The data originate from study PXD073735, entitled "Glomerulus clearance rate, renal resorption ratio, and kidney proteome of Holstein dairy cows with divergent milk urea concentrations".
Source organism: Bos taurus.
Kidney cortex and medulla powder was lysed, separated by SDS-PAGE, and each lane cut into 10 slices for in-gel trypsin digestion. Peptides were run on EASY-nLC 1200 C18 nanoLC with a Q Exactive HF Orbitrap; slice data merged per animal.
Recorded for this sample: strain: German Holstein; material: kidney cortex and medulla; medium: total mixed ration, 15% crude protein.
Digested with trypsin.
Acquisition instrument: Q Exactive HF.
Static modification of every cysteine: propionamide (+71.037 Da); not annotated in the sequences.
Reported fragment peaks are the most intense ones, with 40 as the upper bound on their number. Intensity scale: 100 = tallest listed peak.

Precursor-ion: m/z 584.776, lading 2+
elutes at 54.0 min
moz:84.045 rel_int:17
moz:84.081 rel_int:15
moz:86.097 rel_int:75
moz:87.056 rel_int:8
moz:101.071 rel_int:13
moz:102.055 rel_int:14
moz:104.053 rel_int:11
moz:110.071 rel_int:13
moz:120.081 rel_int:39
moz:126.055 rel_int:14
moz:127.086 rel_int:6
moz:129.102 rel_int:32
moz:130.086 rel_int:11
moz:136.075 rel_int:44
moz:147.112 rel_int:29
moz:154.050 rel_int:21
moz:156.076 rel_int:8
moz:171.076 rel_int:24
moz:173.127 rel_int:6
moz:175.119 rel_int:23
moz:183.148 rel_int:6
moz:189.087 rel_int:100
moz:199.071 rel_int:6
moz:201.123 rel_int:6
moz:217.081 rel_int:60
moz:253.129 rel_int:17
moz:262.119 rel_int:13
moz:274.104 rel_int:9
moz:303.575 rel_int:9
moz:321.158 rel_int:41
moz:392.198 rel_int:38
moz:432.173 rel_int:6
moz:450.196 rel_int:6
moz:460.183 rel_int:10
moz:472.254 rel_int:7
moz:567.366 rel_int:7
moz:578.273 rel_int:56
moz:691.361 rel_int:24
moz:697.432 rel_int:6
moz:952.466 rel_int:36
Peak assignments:
84.05	immonium E-H2O
84.08	immonium K-NH3
86.10	immonium L/I
102.06	immonium E
120.08	immonium F
129.10	y1-H2O+
130.09	y1-NH3+
147.11	y1+
189.09	a2+
199.07	b2-H2O+
217.08	b2+
262.12	internal GGF
274.10	b3+
321.16	y2+
392.20	y3+
460.18	b5-H2O+
578.27	y4+
691.36	y5+
952.47	y8+
First choice: SEGGFIWACK
Estimated confidence: 99%
Alternatives: none in contention
Molecular formula: C53H77N13O15S
Calculated mass: 1167.5383 Da
Matched intensity: 71%
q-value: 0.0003
Protein: Isocitrate dehydrogenase [NADP] cytoplasmic (IDH1, Q9XSG3)
Taxon: Bos taurus
Observed mass: 1167.537 Da
Residues the ladder does not order: S1-E2, G4-F5